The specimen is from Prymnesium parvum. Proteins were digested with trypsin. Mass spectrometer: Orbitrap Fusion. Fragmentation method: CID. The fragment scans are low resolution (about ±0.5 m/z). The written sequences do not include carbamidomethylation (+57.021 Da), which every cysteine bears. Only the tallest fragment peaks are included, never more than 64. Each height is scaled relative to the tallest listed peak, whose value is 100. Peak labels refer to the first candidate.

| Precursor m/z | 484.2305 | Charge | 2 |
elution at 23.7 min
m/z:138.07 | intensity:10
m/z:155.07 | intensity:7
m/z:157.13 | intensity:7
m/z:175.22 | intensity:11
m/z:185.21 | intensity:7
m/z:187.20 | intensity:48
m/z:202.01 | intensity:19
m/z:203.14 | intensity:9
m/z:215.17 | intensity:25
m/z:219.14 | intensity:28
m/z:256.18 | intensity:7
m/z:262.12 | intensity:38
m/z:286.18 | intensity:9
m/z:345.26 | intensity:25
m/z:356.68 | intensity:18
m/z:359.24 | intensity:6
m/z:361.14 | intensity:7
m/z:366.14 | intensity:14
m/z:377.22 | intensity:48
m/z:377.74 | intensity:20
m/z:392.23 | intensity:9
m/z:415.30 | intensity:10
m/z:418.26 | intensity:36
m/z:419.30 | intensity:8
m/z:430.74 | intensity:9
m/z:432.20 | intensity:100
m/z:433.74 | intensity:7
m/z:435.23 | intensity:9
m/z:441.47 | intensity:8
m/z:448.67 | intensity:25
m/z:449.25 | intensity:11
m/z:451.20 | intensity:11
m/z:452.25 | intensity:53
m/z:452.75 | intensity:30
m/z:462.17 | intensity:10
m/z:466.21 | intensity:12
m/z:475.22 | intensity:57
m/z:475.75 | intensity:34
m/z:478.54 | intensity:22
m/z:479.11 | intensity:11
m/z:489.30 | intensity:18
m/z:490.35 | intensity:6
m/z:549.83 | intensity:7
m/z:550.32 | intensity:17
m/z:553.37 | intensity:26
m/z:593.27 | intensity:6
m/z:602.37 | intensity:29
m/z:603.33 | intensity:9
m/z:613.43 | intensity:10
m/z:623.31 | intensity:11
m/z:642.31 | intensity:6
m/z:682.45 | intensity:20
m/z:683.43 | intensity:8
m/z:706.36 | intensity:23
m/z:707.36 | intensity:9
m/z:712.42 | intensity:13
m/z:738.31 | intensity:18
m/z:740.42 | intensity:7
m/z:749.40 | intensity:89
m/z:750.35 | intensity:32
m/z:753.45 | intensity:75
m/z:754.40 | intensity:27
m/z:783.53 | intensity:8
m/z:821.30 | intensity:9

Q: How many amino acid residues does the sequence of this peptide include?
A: The peptide is 9 residues long.

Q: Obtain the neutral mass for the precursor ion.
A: The expression (m/z − 1.00728) × 2 evaluates to 966.446 Da.

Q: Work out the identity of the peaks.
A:
262.12	y2
361.14	y3
418.26	y4
489.30	y5
602.37	y6
749.40	y7
219.14	b2
366.14	b3
550.32	b5
706.36	b7
821.30	b8
451.20	a4
475.22	precursor-18^2+
419.30	y4 13C
490.35	y5 13C
603.33	y6 13C
707.36	b7 13C
750.35	y7 13C

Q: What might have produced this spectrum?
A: AM[+15.9949]M[+15.9949]LAGVDK (confidence 99%)

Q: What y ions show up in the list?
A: y2, y3, y4, y5, y6 and y7.

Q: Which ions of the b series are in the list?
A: b2, b3, b5, b7 and b8.

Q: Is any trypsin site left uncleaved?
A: Count: 0.

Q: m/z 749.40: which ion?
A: Identity of m/z 749.40: y7 - the last 7 residues (MLAGVDK), charge 1+.